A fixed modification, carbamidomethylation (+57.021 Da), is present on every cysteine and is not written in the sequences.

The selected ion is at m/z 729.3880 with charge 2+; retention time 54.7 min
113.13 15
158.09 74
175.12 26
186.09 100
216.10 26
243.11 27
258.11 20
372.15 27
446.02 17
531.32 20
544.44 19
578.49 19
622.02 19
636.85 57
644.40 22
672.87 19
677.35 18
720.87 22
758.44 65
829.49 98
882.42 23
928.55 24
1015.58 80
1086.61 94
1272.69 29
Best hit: NAGEASVANIDKLR
P(correct): 0.99
Next best: none
Modifications: none; Calculated mass: 1456.7634 Da; Intensity explained: 82%; Protein's organism: Caenorhabditis elegans; Measured neutral mass: 1456.761 Da
Fragment matches: a2+ (158.09), y1+ (175.12), b2+ (186.09), b3+ (243.11), internal-AGE (258.11), b4+ (372.15), y4+ (531.32), y12++ (636.85), y5+ (644.40), prec-NH3++ (720.87), y6+ (758.44), y7+ (829.49), y8+ (928.55), y9+ (1015.58), y10+ (1086.61), y12+ (1272.69)

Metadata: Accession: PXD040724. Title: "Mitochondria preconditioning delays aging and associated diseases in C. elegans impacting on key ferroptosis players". Material from Caenorhabditis elegans was analysed. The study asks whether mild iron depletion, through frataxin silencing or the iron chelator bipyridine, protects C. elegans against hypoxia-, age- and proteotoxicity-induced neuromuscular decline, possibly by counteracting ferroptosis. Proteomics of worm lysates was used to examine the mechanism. The sample: material: whole worms; extract: tryptic digest of worm lysate. For digestion, trypsin was used. Mass spectrometer used: Q Exactive.